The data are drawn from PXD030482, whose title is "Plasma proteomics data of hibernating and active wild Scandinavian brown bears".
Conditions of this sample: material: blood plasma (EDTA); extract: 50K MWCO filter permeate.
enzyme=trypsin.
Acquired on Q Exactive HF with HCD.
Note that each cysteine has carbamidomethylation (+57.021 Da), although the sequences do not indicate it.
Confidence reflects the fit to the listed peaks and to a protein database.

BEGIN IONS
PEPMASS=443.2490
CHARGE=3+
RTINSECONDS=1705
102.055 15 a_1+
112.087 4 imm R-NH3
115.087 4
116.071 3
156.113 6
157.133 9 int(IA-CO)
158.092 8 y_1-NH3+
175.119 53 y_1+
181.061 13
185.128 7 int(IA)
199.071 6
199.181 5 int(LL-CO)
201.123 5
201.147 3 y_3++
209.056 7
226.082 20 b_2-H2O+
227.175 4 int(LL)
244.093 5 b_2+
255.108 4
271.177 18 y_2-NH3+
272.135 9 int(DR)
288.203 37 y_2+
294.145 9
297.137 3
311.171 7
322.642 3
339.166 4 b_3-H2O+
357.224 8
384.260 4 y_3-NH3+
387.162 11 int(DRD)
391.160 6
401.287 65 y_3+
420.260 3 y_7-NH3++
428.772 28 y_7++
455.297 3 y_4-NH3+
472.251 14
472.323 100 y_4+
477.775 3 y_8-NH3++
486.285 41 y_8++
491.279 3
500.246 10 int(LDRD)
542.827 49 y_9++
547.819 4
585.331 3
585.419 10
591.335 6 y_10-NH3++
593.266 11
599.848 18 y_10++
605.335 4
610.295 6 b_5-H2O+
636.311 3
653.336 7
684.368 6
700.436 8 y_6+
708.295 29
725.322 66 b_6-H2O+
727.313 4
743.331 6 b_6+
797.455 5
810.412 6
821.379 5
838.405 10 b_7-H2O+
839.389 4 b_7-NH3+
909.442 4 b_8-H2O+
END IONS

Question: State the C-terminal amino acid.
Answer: The residue is arginine (R).

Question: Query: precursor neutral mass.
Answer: Neutral mass = 3 × (m/z − 1.00728) = 1326.725 Da.

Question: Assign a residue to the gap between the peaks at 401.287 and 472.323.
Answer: The gap equals 71.036 and corresponds to alanine (A), which has a residue mass of 71.037.

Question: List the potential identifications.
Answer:
1. ENLDRDIALLR [99%]

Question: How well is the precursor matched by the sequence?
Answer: Error -0.3 ppm vs. calculated m/z 443.2491.